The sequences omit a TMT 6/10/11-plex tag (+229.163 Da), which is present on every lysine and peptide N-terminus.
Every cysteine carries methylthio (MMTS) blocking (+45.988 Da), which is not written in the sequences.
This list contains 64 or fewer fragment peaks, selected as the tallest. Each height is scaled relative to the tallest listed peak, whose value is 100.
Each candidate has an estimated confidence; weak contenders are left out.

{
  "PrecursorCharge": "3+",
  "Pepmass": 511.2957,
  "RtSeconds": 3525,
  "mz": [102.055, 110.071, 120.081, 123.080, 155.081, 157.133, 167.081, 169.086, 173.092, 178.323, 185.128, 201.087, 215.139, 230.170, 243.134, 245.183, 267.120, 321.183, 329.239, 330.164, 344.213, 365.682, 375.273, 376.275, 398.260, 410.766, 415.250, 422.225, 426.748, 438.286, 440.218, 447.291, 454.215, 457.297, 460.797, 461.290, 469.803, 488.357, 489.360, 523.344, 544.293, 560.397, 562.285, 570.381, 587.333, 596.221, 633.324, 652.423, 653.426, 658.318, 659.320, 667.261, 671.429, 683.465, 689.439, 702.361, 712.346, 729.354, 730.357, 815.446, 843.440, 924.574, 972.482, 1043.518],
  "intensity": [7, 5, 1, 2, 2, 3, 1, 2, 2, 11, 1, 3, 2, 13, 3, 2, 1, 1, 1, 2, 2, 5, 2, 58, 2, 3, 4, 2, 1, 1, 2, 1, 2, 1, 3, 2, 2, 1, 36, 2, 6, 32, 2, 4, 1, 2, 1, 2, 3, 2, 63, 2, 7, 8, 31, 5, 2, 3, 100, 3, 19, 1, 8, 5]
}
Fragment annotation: 730.357 b5, 659.320 b4, 376.275 y1, 489.360 y2, 560.397 y3, 689.439 y4, 843.440 b6, 230.170 whole tag, 972.482 b7, 671.429 y4-H2O, 102.055 Imm-E, 544.293 b3, 702.361 a5, 1043.518 b8, 415.250 b2, 157.133 int AI-CO, 243.134 int IE, 815.446 a6, 201.087 int AE, 344.213 b1, 245.183 y2++, 173.092 int AE-CO, 712.346 b5-H2O, 215.139 int IE-CO, 185.128 int AI
Possible sequences:
- NAEN(+0.98)AIEALK, 0.99
Modified residues: deamidation on N4 | Monoisotopic mass: 1530.8659 Da | Explained intensity: 82% | Cleavages seen: 9 of 9 | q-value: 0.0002 | Observed mass: 1530.865 Da | Order not shown by the fragments: none

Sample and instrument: Species: Mus musculus. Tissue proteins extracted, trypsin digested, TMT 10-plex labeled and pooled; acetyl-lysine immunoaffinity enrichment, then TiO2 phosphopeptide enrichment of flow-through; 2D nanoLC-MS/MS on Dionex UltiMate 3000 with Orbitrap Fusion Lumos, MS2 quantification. Experimental condition: strain: C57BL/6J; material: quadriceps muscle; extract: TiO2 phosphopeptide enrichment (acetyl-lysine flow-through); sex: female; mixed groups: young, aged, aged + Corylin, pooled reference. The digestion used trypsin. Data were collected on Orbitrap Fusion Lumos.